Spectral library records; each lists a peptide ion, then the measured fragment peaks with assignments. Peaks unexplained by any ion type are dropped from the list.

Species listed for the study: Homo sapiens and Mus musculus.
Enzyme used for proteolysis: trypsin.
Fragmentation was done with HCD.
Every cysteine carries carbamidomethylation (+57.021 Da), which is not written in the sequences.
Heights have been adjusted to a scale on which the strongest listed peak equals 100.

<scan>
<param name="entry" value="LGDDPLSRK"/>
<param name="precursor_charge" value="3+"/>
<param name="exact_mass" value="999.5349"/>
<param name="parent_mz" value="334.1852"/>
<mz>600.3821 503.3297 444.2335 390.2466 358.2106 300.6946 288.0813 171.1119 147.1128 130.0867 129.1019</mz>
<height>64 31 23 48 20 100 15 16 48 25 42</height>
<ann>"y5" "y4" "y8++" "y3" "y6++" "y5++" "internal GDD" "b2" "y1" "y1-NH3" "y1-H2O"</ann>
</scan>
Certainty: near certain